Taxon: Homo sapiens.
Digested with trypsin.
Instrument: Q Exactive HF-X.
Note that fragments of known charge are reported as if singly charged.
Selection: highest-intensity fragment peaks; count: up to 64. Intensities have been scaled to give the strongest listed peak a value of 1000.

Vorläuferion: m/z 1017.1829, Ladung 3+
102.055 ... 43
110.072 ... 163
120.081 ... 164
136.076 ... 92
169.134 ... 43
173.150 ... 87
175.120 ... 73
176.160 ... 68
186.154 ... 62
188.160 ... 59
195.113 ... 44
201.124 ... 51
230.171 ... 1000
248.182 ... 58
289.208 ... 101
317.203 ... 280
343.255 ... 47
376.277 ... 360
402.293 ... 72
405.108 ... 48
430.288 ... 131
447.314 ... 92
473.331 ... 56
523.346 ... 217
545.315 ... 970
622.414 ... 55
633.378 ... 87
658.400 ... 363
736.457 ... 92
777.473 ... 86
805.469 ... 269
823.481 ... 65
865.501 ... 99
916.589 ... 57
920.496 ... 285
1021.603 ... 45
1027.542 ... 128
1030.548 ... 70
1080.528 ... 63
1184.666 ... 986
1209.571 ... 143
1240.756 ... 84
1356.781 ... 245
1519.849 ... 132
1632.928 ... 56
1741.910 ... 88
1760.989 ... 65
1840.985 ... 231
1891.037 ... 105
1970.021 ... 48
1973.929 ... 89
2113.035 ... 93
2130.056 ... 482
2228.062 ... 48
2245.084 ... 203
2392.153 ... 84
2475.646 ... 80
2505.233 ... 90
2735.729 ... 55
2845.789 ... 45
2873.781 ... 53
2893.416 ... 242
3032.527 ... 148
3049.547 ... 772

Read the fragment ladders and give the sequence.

The precursor ion at m/z 1017.1829 carries charge 3+, so its neutral mass is 3048.527 Da.

y-ion ladder, read starting at the C-terminus, from H2O plus a proton (19.018):
y1 376.277: +357.259 = K(+229.16)
y2 523.346: +147.069 = F
y3 622.414: +99.068 = V
y4 736.457: +114.043 = N
y5 865.501: +129.044 = E
y6 1021.603: +156.102 = R
y7 1184.666: +163.063 = Y
y(n) 1741.910: +557.244 = an unresolved gap
y(n) 1840.985: +99.075 = V
y(n) 1970.021: +129.036 = E
y(n) 2130.056: +160.035 = C(+57.02)
y(n) 2245.084: +115.028 = possibly D
y(n) 2392.153: +147.069 = F
y(n) 2505.233: +113.080 = L/I
Final y -> MH+: 544.30 = a gap that fits E + W, after taking off the terminal +229.16 (order open)

b ladder as read from the N-terminus, with a proton (1.007) as the base:
b1 317.203: +316.196 = S with the terminal +229.16
b2 430.288: +113.085 = L/I
b3 545.315: +115.027 = D
b4 658.400: +113.085 = L/I
b5 805.469: +147.069 = F
b6 920.496: +115.027 = possibly D
b7 1080.528: +160.032 = C(+57.02)
b8 1209.571: +129.043 = E

From these steps alone: (+229.16)-SLDLF(115.027 Da)C(+57.02)EV(557.244 Da)YRENVFK(+229.16). Mass does not tell L from I, so L stands for either.

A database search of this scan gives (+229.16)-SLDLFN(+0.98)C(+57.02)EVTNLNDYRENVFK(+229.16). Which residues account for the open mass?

N(+0.98) weighs 115.027, for the gap of 115.027.
TNLND weighs 557.245, for the gap of 557.244.
Peptide mass: 3048.527 Da (calculated).

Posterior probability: 0.99
Identified fragments: Imm-E (102.06) | Imm-F (120.08) | Imm-Y (136.08) | VT internal (201.12) | cleaved tag (230.17) | a1 (289.21) | b1 (317.20) | y1 (376.28) | a2 (402.29) | N(+0.98)C(+57.02)E internal (405.11) | b2 (430.29) | y2 (523.35) | b3 (545.32) | y3 (622.41) | b4 (658.40) | y4 (736.46) | a5 (777.47) | b5 (805.47) | y5 (865.50) | b6 (920.50) | y6 (1021.60) | b7 (1080.53) | y7 (1184.67) | b8 (1209.57) | y12 (1741.91) | y13 (1840.99) | y14 (1970.02) | y15-NH3 (2113.04) | y15 (2130.06) | y16-NH3 (2228.06) | y16 (2245.08) | y17 (2392.15) | y18 (2505.23) | precursor (3049.55)